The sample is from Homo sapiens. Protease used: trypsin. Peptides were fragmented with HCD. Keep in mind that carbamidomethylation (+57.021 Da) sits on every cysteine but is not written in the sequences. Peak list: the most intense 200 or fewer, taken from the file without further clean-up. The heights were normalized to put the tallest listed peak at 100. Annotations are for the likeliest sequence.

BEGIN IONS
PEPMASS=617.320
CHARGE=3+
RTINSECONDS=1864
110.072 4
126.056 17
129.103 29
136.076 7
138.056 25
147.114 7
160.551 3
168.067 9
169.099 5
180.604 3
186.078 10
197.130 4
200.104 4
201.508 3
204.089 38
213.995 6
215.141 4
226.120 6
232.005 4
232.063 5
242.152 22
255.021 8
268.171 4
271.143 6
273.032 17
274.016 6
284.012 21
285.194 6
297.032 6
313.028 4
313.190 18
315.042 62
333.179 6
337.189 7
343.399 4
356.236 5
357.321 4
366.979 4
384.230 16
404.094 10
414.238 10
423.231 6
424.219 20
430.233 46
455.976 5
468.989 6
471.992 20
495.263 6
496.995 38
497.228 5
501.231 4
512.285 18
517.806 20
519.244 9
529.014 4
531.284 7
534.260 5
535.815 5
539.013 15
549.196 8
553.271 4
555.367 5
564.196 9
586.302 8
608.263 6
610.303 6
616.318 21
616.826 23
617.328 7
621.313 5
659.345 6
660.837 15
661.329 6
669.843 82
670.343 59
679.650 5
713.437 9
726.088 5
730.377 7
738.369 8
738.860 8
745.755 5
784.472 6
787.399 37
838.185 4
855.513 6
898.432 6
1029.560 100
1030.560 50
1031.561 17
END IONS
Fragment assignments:
m/z 147.114: y1
m/z 333.179: y3
m/z 430.233: y4
m/z 531.284: y5
m/z 659.345: y6
m/z 730.377: y7
m/z 787.399: y8
m/z 621.313: y13 2+
m/z 669.843: y14 2+
m/z 242.152: b3
m/z 313.190: b4
m/z 384.230: b5
m/z 512.285: b6
m/z 129.103: y1-H2O
m/z 898.432: y9-NH3
m/z 660.837: y14-H2O 2+
m/z 661.329: y14-NH3 2+
m/z 495.263: b6-NH3
m/z 285.194: a4
m/z 271.143: internal-AAQ
m/z 337.189: internal-PPAA
m/z 424.219: internal-PPAAS
m/z 670.343: y14 2+ isotope
Top hit: AGLAAQPPAASQGAQTPGEK
Assignment confidence: 90%
Theoretical neutral mass: 1848.9330 Da; Intensity explained: 36%; From protein: SAYSvFN domain-containing protein 1 (SAYSD1, Q9NPB0); Residues: 15-34; Protein's organism: Homo sapiens